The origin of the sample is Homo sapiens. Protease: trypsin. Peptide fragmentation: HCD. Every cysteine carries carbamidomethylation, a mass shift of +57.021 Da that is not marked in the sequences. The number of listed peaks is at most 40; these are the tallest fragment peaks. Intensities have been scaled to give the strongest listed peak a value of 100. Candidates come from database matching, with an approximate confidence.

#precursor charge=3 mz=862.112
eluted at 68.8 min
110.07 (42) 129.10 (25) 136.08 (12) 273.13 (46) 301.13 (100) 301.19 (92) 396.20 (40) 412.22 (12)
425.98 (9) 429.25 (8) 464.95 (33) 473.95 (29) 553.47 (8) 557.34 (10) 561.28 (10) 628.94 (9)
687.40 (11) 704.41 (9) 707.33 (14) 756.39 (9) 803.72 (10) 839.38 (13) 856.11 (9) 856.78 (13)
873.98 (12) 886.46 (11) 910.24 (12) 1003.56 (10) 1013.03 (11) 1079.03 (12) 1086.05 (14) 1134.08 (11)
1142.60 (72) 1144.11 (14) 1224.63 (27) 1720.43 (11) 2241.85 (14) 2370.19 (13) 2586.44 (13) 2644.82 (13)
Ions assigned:
301.19: y3 +PGK
429.25: y4 +Q
557.34: y5 +K
704.41: y6 +F
687.40: y13 2+
1086.05: y20 2+
1142.60: y21 2+ +L
301.13: b2 +HY
561.28: b4 +LF
839.38: b6 +YD
129.10: y1-H2O
412.22: y4-NH3
396.20: b3-H2O
1134.08: b20-NH3 2+
273.13: a2
856.11: precursor-H2O 3+
110.07: immonium H
136.08: immonium Y
Interpretation: HYLFYDGESVSGKVNLAFKQPGK (90%)
Elemental formula: C120H178N30O34; Calculated mass: 2583.3122 Da; Protein match: Vacuolar protein sorting-associated protein 26A (VPS26A, O75436); Organism: Homo sapiens; Neutral mass: 2583.314 Da